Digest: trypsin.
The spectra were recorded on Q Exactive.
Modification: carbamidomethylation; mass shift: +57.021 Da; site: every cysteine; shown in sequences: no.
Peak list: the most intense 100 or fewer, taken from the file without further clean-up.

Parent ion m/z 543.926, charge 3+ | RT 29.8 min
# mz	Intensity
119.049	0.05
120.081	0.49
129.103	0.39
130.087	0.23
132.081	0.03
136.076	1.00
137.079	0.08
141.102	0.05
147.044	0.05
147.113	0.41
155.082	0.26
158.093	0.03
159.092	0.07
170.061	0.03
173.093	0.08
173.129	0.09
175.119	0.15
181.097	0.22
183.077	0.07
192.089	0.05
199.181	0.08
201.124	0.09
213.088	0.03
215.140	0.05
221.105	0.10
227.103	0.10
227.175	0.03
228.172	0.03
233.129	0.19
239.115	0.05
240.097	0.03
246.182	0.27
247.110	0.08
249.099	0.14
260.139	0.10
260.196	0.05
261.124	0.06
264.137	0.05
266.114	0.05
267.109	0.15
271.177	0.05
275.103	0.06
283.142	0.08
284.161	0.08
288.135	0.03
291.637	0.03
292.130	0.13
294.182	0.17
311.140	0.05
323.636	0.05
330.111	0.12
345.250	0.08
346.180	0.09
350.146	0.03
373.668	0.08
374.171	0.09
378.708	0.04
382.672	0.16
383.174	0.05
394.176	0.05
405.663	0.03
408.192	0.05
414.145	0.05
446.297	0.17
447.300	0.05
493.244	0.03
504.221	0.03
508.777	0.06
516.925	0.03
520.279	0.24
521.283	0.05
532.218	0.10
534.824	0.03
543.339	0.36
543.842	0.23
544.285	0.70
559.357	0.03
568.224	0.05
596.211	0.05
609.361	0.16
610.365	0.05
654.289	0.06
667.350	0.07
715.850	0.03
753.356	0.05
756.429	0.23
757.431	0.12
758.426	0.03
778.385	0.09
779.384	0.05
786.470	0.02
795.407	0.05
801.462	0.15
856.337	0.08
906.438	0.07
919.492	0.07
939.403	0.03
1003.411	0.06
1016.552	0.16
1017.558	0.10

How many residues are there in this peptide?
13 residues.

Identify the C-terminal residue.
That is lysine (K).

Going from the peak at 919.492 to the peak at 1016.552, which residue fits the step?
With a residue mass of 97.053, proline (P) matches the gap of 97.060.

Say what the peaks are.
immonium Y (136.08); immonium F (120.08); y1 (147.11); y1-H2O (129.10); y2 (246.18); y6 (756.43); y1-NH3 (130.09); internal PY-CO (233.13); y4 (446.30); y5 (609.36); y8 (1016.55); internal EH (267.11); internal EH-H2O (249.10); b3-H2O (330.11); y6+i (757.43); y8+i (1017.56); internal TV (201.12); y3²⁺ (173.13); y3 (345.25); a2 (173.09); immonium Y+i (137.08); b7-H2O (856.34); b2-H2O (183.08); y7 (919.49); y8²⁺ (508.78); internal PY (261.12); y5+i (610.37); internal PYF (408.19); b5-H2O (596.21); y4-NH3²⁺ (215.14); internal M(ox)EH (414.15); y4+i (447.30); internal EH-CO (239.12); internal YF (311.14); y2-H2O (228.17)

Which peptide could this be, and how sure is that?
- EAM(ox)EHPYFYTVVK (confidence 99%)

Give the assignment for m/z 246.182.
Ion: y2. m/z: 246.182. Corresponds to the last 2 residues (VK), charge 1+.

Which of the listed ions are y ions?
y1, y2, y3, y4, y5, y6, y7 and y8.

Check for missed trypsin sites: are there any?
No missed sites.